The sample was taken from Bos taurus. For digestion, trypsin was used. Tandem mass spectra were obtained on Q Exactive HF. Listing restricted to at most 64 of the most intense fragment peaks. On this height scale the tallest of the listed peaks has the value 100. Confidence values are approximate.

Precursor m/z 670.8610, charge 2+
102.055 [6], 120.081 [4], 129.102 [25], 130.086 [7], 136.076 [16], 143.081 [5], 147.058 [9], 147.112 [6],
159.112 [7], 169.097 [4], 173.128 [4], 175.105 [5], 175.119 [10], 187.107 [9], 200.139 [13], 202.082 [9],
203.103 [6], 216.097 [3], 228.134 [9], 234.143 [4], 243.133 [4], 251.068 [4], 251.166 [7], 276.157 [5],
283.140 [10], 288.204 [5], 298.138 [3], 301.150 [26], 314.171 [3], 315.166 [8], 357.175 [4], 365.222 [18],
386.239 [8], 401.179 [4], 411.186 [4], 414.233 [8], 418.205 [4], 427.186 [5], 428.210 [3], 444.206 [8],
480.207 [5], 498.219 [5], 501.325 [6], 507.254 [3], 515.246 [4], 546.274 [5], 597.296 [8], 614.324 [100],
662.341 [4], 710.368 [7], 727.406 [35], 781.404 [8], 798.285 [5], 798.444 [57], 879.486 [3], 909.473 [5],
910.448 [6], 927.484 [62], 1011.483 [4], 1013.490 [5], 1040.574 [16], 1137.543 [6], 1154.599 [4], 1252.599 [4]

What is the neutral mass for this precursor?
Multiplying (m/z − 1.00728) by 2 gives a neutral mass of 1339.707 Da.

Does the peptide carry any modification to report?
No, there is none to report.

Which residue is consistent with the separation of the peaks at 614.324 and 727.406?
Gap 113.082: leucine or isoleucine (L/I), residue mass 113.084.

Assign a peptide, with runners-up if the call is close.
VSNLEALPVNER
Est. probability: 99%

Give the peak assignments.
[(102.06, "immonium E"), (159.11, "a2"), (169.10, "b2-H2O"), (175.12, "y1"), (187.11, "b2"), (200.14, "NL-CO internal"), (202.08, "SN internal"), (228.13, "NL internal"), (243.13, "LE internal"), (283.14, "b3-H2O"), (301.15, "b3"), (314.17, "LEA internal"), (315.17, "SNL internal"), (357.18, "NLE internal"), (386.24, "a4"), (401.18, "y3-NH3"), (414.23, "b4"), (418.21, "y3"), (428.21, "NLEA internal"), (444.21, "SNLE internal"), (597.30, "b6-NH3"), (614.32, "b6"), (662.34, "precursor-NH3++"), (710.37, "b7-NH3"), (727.41, "b7"), (798.44, "y7"), (909.47, "y8-H2O"), (910.45, "y8-NH3"), (927.48, "y8"), (1040.57, "y9"), (1154.60, "y10")]

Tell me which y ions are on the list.
y1, y3, y7, y8, y9 and y10.

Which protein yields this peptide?
Ferroptosis suppressor protein 1 (AIFM2, A5PJM4), residues 209 to 220.

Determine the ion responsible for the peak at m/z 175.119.
m/z 175.119 is assigned as y1, that is, the last residue (R), charge 1+.

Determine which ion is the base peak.
The peak at m/z 614.324 comes from b6, that is, the first 6 residues (VSNLEA), charge 1+.